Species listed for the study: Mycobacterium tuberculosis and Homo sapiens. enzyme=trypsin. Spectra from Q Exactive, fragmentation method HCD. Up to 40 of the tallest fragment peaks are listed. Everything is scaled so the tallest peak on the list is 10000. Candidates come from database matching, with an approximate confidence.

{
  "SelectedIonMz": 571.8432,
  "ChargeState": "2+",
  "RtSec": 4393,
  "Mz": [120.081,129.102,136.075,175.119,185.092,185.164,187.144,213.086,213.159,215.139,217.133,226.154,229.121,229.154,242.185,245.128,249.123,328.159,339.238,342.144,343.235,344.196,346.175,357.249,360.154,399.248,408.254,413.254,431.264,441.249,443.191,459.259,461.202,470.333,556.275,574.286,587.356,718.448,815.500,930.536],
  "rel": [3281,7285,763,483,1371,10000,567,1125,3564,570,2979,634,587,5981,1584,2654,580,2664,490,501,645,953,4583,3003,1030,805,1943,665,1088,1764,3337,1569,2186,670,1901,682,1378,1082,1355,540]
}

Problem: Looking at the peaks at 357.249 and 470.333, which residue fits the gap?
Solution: Subtraction gives 113.084, which matches the residue mass of leucine or isoleucine (L/I) (113.084).

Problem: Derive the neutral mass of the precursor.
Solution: 1141.672 Da, from (m/z − 1.00728) × 2.

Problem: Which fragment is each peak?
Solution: 229.154 (y_2), 357.249 (y_3), 470.333 (y_4), 718.448 (y_6), 815.500 (y_7), 408.254 (y_7++), 213.159 (b_2), 339.238 (y_3-H2O), 399.248 (y_7-H2O++), 185.164 (a_2), 185.092 (internal-DP-CO), 187.144 (internal-TI-CO), 213.086 (internal-DP), 215.139 (internal-TI), 217.133 (internal-PF-CO), 226.154 (internal-KP), 242.185 (internal-IK), 245.128 (internal-PF), 249.123 (internal-FT), 343.235 (internal-TIK), 346.175 (internal-PFT), 360.154 (internal-DPF), 459.259 (internal-PFTI), 461.202 (internal-DPFT), 587.356 (internal-PFTIK), 120.081 (immonium F)

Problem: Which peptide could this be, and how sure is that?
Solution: VLDPFTIKPL
Confidence in the match: 99%